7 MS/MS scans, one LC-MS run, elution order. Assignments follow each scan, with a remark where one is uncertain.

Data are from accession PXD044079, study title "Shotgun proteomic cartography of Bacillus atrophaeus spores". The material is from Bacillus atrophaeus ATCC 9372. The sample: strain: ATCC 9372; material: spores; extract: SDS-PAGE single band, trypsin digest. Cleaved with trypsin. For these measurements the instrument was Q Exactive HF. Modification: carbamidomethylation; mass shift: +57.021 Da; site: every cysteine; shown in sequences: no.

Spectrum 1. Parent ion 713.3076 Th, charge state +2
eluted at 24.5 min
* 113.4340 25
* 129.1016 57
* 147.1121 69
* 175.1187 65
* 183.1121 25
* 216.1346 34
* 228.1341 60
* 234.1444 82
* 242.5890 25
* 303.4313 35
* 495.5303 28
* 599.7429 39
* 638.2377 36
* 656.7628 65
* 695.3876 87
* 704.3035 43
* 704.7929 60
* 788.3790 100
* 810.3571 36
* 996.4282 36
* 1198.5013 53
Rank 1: INSDGEPEEGAASK, carrying a sodium ion in place of a proton (+21.982 Da) at an undetermined site
Estimated confidence: 40%
Lower-ranked matches: another sequence or form 60%
Fragment matches: 129.1016 = y(1)-H2O; 147.1121 = y(1); 216.1346 = y(2)-H2O; 228.1341 = b(2); 234.1444 = y(2); 599.7429 = y(12)^2; 638.2377 = b(6); 656.7628 = y(13)^2; 704.3035 = precursor-H2O^2; 704.7929 = precursor-NH3^2; 788.3790 = y(8); 996.4282 = y(10)

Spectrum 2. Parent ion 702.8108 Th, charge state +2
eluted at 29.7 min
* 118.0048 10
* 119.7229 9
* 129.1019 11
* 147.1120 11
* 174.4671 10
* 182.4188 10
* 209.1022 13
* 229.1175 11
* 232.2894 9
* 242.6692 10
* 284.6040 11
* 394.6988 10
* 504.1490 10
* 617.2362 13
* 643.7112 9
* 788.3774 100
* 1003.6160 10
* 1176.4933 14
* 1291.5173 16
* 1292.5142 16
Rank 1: IN(+0.98)SDGEPEEGAASK
Estimated confidence: 85%
Lower-ranked matches: another sequence or form 15%
Theoretical neutral mass: 1403.6052 Da
Backbone bonds with an ion: 4 of 13
From protein: Oligopeptide ABC transporter (Binding lipoprotein) (BATR1942_03350, A0ABM5LUU7)
Order not fixed by the main ion series: S3-E6, P7-S13
Fragment matches: 129.1019 = y(1)-H2O; 147.1120 = y(1); 229.1175 = b(2); 617.2362 = b(6); 788.3774 = y(8); 1176.4933 = y(12); 1291.5173 = y(13); 1292.5142 = y(13) M+1

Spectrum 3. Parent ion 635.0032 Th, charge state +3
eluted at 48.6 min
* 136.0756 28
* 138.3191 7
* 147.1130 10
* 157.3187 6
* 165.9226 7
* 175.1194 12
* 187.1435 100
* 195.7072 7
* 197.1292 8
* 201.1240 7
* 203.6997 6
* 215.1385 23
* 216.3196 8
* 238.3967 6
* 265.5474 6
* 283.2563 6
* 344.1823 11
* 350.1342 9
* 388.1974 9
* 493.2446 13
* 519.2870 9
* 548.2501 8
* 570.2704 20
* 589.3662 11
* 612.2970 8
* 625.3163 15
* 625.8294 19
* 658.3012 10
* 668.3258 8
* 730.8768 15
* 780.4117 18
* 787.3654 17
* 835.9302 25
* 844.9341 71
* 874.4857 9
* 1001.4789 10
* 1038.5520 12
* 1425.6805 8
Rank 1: TIEVSAERDPAKLSW(+15.99)GK
Estimated confidence: 40%
Lower-ranked matches: another sequence or form 60%
Fragment matches: 147.1130 = y(1); 187.1435 = a(2); 197.1292 = b(2)-H2O; 201.1240 = LS internal; 215.1385 = b(2); 344.1823 = b(3); 388.1974 = y(3)-H2O; 493.2446 = y(4); 730.8768 = y(13)^2; 780.4117 = y(14)^2; 835.9302 = y(15)-H2O^2; 844.9341 = y(15)^2; 1001.4789 = b(9)

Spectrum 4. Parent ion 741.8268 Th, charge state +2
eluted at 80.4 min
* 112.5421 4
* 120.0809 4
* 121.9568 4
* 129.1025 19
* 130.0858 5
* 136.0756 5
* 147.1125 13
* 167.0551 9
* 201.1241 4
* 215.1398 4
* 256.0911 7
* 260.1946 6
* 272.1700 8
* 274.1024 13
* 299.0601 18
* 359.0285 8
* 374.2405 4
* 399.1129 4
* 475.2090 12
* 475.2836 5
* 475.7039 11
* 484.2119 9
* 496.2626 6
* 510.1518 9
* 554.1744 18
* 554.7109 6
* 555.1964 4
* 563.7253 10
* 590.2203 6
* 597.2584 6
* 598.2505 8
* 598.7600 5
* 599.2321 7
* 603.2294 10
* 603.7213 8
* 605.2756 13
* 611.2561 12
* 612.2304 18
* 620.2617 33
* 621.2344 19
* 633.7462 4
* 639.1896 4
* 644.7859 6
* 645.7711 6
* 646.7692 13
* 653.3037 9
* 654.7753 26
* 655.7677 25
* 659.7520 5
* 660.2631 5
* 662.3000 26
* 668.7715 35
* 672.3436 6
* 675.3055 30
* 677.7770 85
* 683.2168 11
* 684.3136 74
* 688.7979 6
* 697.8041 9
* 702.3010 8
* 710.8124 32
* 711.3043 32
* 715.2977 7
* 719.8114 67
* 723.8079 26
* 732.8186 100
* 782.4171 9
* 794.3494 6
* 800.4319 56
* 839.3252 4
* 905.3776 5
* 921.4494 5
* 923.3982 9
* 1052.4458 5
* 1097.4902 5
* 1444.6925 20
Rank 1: DGTLEEPPMTNLK, carrying a calcium ion in place of two protons (+37.947 Da) at an undetermined site
Estimated confidence: 90%
From protein: Spore peptidoglycan hydrolase (BATR1942_18690, A0ABN3ZFU9)
Fragment matches: 129.1025 = y(1)-H2O; 130.0858 = y(1)-NH3; 147.1125 = y(1); 256.0911 = b(3)-H2O; 260.1946 = y(2); 274.1024 = b(3); 374.2405 = y(3); 475.2836 = y(4); 554.1744 = b(5); 605.2756 = y(10)^2; 675.3055 = y(12)-H2O^2; 683.2168 = b(6); 684.3136 = y(12)^2; 732.8186 = precursor-H2O^2; 782.4171 = y(7)-H2O; 800.4319 = y(7)

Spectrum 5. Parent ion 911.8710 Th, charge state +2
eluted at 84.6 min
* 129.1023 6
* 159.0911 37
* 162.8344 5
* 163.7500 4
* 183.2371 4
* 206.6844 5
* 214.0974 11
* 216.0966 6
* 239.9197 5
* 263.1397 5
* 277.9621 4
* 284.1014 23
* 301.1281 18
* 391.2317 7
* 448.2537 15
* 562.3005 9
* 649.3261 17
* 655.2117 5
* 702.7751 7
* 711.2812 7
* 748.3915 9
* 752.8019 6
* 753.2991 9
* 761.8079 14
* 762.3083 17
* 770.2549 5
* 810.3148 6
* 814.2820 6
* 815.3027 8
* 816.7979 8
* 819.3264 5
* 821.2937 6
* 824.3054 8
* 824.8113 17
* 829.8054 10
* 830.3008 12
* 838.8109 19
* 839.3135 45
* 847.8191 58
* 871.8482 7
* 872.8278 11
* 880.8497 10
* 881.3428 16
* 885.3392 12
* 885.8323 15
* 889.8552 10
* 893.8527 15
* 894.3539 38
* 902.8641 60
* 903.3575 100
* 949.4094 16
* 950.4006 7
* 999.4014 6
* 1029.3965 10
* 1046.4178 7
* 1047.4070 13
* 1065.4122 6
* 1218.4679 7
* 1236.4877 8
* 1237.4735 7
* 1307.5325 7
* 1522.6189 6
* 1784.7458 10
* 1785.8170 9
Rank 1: WNTNAGDDYVSNGPFK plus a calcium ion in place of two protons (+37.947 Da), site not determined
Estimated confidence: 90%
From protein: Oligopeptide ABC transporter (Binding lipoprotein) (BATR1942_03350, A0ABM5LUU7)
Fragment matches: 129.1023 = y(1)-H2O; 159.0911 = imm W; 216.0966 = NT internal; 263.1397 = YV internal; 284.1014 = b(2)-NH3; 301.1281 = b(2); 391.2317 = y(3); 448.2537 = y(4); 562.3005 = y(5); 649.3261 = y(6); 702.7751 = y(13)-NH3^2; 711.2812 = y(13)^2; 748.3915 = y(7); 752.8019 = y(14)-H2O^2; 753.2991 = y(14)-NH3^2; 761.8079 = y(14)^2; 762.3083 = y(14)^2 M+1; 810.3148 = y(15)-NH3^2; 902.8641 = precursor-H2O^2; 903.3575 = precursor-NH3^2; 1218.4679 = y(11)-H2O; 1236.4877 = y(11); 1307.5325 = y(12); 1522.6189 = y(14)

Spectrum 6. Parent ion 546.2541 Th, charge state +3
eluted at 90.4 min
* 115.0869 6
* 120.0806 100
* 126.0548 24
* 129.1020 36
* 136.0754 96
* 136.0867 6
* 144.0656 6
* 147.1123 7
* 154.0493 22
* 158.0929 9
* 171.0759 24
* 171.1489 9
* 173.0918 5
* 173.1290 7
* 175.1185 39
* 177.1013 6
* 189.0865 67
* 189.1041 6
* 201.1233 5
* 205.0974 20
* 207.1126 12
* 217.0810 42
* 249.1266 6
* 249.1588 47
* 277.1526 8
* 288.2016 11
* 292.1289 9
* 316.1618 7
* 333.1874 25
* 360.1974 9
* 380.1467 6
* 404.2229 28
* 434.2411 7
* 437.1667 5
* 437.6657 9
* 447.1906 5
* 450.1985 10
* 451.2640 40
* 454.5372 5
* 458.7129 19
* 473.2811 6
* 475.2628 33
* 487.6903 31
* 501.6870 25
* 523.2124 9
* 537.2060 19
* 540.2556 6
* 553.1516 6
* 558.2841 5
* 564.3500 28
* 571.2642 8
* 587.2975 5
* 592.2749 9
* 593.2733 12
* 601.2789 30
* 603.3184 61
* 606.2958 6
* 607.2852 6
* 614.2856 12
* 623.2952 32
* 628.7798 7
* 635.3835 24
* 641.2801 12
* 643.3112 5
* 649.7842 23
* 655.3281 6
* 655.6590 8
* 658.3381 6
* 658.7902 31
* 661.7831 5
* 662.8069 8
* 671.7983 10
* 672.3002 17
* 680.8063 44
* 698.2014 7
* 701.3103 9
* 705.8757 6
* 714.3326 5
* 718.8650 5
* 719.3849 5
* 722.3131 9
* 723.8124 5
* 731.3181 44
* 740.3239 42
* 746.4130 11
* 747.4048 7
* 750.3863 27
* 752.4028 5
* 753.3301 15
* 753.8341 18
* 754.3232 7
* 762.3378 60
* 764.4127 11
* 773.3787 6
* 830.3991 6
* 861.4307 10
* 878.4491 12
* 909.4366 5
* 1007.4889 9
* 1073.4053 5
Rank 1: IYDTVENEAIYIR plus a calcium ion in place of two protons (+37.947 Da), site not determined
Estimated confidence: 90%
From protein: Uncharacterized protein (BATR1942_03655, A0ABM5LV06)
Fragment matches: 136.0754 = imm Y; 158.0929 = y(1)-NH3; 175.1185 = y(1); 249.1588 = a(2); 277.1526 = b(2); 288.2016 = y(2); 380.1467 = YDT internal; 434.2411 = y(3)-NH3; 451.2640 = y(3); 540.2556 = precursor-H2O^3; 564.3500 = y(4); 614.2856 = y(10)-H2O^2; 623.2952 = y(10)^2; 635.3835 = y(5); 671.7983 = y(11)-H2O^2; 672.3002 = y(11)-NH3^2; 680.8063 = y(11)^2; 746.4130 = y(6)-H2O; 747.4048 = y(6)-NH3; 753.3301 = y(12)-H2O^2; 753.8341 = y(12)-NH3^2; 762.3378 = y(12)^2; 861.4307 = y(7)-NH3; 1073.4053 = b(9)

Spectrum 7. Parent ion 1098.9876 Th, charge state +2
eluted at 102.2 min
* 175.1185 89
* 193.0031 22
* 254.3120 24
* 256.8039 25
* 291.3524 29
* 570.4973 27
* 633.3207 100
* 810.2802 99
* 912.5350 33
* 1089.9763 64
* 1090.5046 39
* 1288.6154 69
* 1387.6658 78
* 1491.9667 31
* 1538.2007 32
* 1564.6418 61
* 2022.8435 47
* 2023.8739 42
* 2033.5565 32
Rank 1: ASENAEADVPQAMIDTELDR with a sodium ion in place of a proton (+21.982 Da); the site is not settled
Estimated confidence: 40%
Lower-ranked matches: another sequence or form 60%
Fragment matches: 175.1185 = y(1); 633.3207 = y(5); 810.2802 = b(8); 1089.9763 = precursor-H2O^2; 1288.6154 = y(11); 1387.6658 = y(12); 1564.6418 = b(15); 2022.8435 = b(19)